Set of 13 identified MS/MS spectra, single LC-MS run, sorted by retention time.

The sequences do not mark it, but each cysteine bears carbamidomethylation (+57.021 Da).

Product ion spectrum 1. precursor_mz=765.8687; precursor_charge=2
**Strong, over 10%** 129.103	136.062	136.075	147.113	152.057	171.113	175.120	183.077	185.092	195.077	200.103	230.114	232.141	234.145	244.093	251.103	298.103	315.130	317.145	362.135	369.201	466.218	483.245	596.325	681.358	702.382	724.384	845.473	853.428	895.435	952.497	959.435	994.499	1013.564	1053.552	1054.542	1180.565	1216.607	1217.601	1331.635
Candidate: AQDYTVEQLNHGR, confident
Identified fragments: {"175.120": "y1", "232.141": "y2", "369.201": "y3", "483.245": "y4", "596.325": "y5", "724.384": "y6", "853.428": "y7", "952.497": "y8", "1053.552": "y9", "1216.607": "y10", "1331.635": "y11", "200.103": "b2", "315.130": "b3", "466.218": "y4-NH3", "183.077": "b2-NH3", "298.103": "b3-NH3", "244.093": "internal QD", "136.075": "Y immonium", "1217.601": "y10 isotope"}

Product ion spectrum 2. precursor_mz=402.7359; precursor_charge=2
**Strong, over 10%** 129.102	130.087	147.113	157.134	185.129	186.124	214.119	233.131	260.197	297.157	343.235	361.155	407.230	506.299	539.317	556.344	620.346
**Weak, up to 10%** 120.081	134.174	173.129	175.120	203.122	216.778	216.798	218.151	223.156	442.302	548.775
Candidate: ALNVM(+15.99)LK, confident
Identified fragments: {"147.113": "y1", "260.197": "y2", "407.230": "y3", "506.299": "y4", "620.346": "y5", "185.129": "b2", "129.102": "y1-H2O", "130.087": "y1-NH3", "343.235": "y3-CH4SO", "442.302": "y4-CH4SO", "556.344": "y5-CH4SO", "157.134": "a2", "186.124": "internal NV-CO", "214.119": "internal NV", "361.155": "internal NVM(+15.99)"}

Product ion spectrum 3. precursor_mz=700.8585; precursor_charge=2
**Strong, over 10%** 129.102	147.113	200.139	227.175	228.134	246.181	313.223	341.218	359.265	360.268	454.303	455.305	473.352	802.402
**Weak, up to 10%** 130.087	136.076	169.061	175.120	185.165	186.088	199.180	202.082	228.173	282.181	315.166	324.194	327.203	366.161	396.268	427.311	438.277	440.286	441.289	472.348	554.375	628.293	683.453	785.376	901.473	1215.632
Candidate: GQSNLVPMHYVR, fairly confident
Identified fragments: {"175.120": "y1", "802.402": "y6", "901.473": "y7", "1215.632": "y10", "186.088": "b2", "785.376": "y6-NH3", "169.061": "b2-NH3", "136.076": "Y immonium"}

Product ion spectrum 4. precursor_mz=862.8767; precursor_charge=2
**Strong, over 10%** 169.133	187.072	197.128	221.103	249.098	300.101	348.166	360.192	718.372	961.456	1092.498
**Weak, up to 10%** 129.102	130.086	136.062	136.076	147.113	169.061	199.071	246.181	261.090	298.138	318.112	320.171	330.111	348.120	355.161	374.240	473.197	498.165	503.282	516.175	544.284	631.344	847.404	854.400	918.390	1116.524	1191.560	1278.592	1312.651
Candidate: EGMESVMNESQEQVK, confident
Identified fragments: {"147.113": "y1", "246.181": "y2", "374.240": "y3", "503.282": "y4", "631.344": "y5", "718.372": "y6", "961.456": "y8", "1092.498": "y9", "1191.560": "y10", "1278.592": "y11", "187.072": "b2", "318.112": "b3", "129.102": "y1-H2O", "130.086": "y1-NH3", "169.061": "b2-H2O", "300.101": "b3-H2O", "516.175": "b5-H2O", "330.111": "internal MES-H2O", "348.120": "internal MES", "473.197": "internal SQEQ"}

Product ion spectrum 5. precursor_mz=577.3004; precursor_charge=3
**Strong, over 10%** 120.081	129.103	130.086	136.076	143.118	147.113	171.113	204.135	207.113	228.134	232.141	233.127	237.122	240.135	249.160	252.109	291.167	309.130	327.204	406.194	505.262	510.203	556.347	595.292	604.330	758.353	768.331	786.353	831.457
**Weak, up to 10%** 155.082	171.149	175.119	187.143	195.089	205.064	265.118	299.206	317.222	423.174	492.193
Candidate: YIGGHGNSIGGIVVDSGK, fairly confident
Identified fragments: {"147.113": "y1", "204.135": "y2", "291.167": "y3", "406.194": "y4", "505.262": "y5", "604.330": "y6", "831.457": "y9", "786.353": "b8", "129.103": "y1-H2O", "130.086": "y1-NH3", "195.089": "y4-NH3 2+", "249.160": "a2", "143.118": "internal IG-CO", "171.113": "internal IG", "228.134": "internal IGG", "252.109": "internal GGH", "309.130": "internal HGN", "327.204": "internal GGIV", "136.076": "Y immonium"}

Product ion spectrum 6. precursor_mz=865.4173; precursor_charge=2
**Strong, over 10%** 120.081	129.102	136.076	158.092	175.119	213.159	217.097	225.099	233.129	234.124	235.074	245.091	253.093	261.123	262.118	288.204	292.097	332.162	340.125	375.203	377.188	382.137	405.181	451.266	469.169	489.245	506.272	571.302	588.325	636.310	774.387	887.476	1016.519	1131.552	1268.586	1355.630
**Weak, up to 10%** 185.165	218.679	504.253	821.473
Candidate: FNLSHDEIGEHYLR, confident
Identified fragments: {"175.119": "y1", "288.204": "y2", "451.266": "y3", "588.325": "y4", "774.387": "y6", "887.476": "y7", "1016.519": "y8", "1131.552": "y9", "1268.586": "y10", "1355.630": "y11", "262.118": "b2", "375.203": "b3", "158.092": "y1-NH3", "571.302": "y4-NH3", "245.091": "b2-NH3", "234.124": "a2", "225.099": "internal SH", "253.093": "internal HD", "340.125": "internal SHD", "382.137": "internal HDE", "469.169": "internal SHDE", "120.081": "F immonium", "136.076": "Y immonium"}

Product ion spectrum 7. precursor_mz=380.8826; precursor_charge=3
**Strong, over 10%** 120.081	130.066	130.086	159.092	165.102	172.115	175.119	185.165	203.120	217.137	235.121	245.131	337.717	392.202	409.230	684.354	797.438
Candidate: LVMLFQPHR, confident
Identified fragments: {"175.119": "y1", "409.230": "y3", "684.354": "y5", "797.438": "y6", "392.202": "y3-NH3", "185.165": "a2", "217.137": "internal ML-CO", "235.121": "internal PH", "245.131": "internal ML", "120.081": "F immonium"}

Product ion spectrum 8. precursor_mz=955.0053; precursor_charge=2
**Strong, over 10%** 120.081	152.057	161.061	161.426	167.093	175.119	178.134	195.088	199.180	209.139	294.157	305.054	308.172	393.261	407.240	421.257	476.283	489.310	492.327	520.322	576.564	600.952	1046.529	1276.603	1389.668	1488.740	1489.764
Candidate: LLGHVIDDEQVVDSLTR, fairly confident
Identified fragments: {"175.119": "y1", "476.283": "y4", "1046.529": "y9", "1276.603": "y11", "1389.668": "y12", "1488.740": "y13", "421.257": "b4", "520.322": "b5", "199.180": "a2", "393.261": "a4", "492.327": "a5", "294.157": "internal GHV", "308.172": "internal LGH", "407.240": "internal LGHV"}

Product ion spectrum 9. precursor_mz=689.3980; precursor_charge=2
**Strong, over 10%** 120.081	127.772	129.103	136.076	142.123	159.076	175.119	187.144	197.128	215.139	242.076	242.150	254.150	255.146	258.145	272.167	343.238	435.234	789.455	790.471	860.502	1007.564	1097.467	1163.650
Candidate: LTGVFAGALLYPR, confident
Identified fragments: {"175.119": "y1", "272.167": "y2", "435.234": "y3", "789.455": "y7", "860.502": "y8", "1007.564": "y9", "1163.650": "y11", "215.139": "b2", "255.146": "y2-NH3", "197.128": "b2-H2O", "254.150": "b3-H2O", "187.144": "a2", "159.076": "internal TG", "242.150": "internal GAL", "258.145": "internal TGV", "120.081": "F immonium", "136.076": "Y immonium"}

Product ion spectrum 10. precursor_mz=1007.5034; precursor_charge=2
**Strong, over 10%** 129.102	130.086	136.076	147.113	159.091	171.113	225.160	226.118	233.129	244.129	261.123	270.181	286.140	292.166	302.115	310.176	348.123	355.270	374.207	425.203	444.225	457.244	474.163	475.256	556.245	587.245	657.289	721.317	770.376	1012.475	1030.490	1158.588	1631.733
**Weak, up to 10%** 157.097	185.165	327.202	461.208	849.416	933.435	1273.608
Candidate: LGVLGDWDKPYLTMDYK, confident
Identified fragments: {"147.113": "y1", "310.176": "y2", "425.203": "y3", "556.245": "y4", "657.289": "y5", "770.376": "y6", "933.435": "y7", "1030.490": "y8", "1158.588": "y9", "1273.608": "y10", "1631.733": "y13", "171.113": "b2", "270.181": "b3", "129.102": "y1-H2O", "130.086": "y1-NH3", "292.166": "y2-H2O", "1012.475": "y8-H2O", "157.097": "internal GV", "233.129": "internal PY-CO", "244.129": "internal DK", "261.123": "internal PY", "286.140": "internal LGD", "302.115": "internal DW", "327.202": "internal GVLG", "348.123": "internal TMD", "374.207": "internal PYL", "461.208": "internal LTMD", "474.163": "internal GDWD", "475.256": "internal PYLT", "721.317": "internal PYLTMD", "136.076": "Y immonium", "159.091": "W immonium"}

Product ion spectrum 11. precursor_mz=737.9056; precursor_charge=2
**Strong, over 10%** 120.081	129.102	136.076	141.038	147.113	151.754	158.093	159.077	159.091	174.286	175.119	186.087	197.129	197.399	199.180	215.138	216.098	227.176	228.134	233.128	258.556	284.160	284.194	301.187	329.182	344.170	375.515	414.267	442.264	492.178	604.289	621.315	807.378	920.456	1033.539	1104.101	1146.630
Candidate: TGGLILIGEPYWR, confident
Identified fragments: {"175.119": "y1", "621.315": "y4", "807.378": "y6", "920.456": "y7", "1033.539": "y8", "1146.630": "y9", "159.077": "b2", "216.098": "b3", "329.182": "b4", "442.264": "b5", "158.093": "y1-NH3", "344.170": "y2-NH3", "604.289": "y4-NH3", "301.187": "a4", "199.180": "internal LI-CO", "227.176": "internal LI", "228.134": "internal GGL", "284.194": "internal GLI", "136.076": "Y immonium", "159.091": "W immonium"}

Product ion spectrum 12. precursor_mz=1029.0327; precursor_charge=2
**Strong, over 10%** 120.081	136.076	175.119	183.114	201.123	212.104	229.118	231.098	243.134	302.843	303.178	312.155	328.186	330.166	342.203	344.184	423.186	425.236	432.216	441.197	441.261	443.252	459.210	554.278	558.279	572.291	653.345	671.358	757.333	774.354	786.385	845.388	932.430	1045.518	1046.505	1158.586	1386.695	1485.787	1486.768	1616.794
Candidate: EVTELVDILLSAPNMEQR, confident
Identified fragments: {"175.119": "y1", "303.178": "y2", "432.216": "y3", "774.354": "y6", "845.388": "y7", "932.430": "y8", "1045.518": "y9", "1158.586": "y10", "1386.695": "y12", "1485.787": "y13", "229.118": "b2", "330.166": "b3", "459.210": "b4", "572.291": "b5", "671.358": "b6", "786.385": "b7", "757.333": "y6-NH3", "312.155": "b3-H2O", "441.197": "b4-H2O", "554.278": "b5-H2O", "653.345": "b6-H2O", "201.123": "a2", "212.104": "internal PN", "231.098": "internal TE", "243.134": "internal EL", "328.186": "internal LVD", "342.203": "internal ELV", "344.184": "internal TEL", "443.252": "internal VTEL"}

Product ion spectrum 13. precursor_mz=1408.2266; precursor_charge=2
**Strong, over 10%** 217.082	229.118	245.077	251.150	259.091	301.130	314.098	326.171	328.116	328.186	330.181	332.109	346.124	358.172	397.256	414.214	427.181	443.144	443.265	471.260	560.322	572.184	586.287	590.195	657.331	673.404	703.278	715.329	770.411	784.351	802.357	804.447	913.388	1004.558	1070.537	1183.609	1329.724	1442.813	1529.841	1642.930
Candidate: (-17.03)-QFVIDESEELLSLPLDSLMLYHLK, confident
Identified fragments: {"397.256": "y3", "560.322": "y4", "673.404": "y5", "804.447": "y6", "1004.558": "y8", "1329.724": "y11", "1442.813": "y12", "1529.841": "y13", "1642.930": "y14", "358.172": "b3", "471.260": "b4", "586.287": "b5", "715.329": "b6", "802.357": "b7", "784.351": "b7-H2O", "913.388": "b8-H2O", "330.181": "a3", "443.265": "a4", "217.082": "internal ES", "229.118": "internal ID", "245.077": "internal DE", "251.150": "internal HL", "259.091": "internal EE", "301.130": "internal YH", "314.098": "internal DES-H2O", "326.171": "internal PLD", "328.116": "internal ESE-H2O", "328.186": "internal VID", "332.109": "internal DES", "346.124": "internal ESE", "414.214": "internal LYH", "657.331": "internal PLDSLM"}

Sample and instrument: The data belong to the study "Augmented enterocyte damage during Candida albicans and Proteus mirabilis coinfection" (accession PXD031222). Species in the dataset: Candida albicans and Proteus mirabilis HI4320. The study asks why coinfection of enterocytes with Candida albicans and Proteus mirabilis causes more host cell damage than either microbe alone. For proteomics, P. mirabilis was grown in plain cell culture medium (KBM) or in Candida-conditioned KBM (CCM) for 5 h. Bacterial pellets (proteome) and supernatants (secretome) were analysed to compare hemolysin HpmA abundance. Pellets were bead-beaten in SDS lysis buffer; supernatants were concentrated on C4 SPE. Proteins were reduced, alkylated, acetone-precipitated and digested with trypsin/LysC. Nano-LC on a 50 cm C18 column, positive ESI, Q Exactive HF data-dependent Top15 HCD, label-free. Conditions of this sample: strain: HI4320; medium: KBM cell culture medium; treatment: none (unconditioned medium); time: 5 h. The proteins were cleaved with trypsin. The instrument was Q Exactive HF.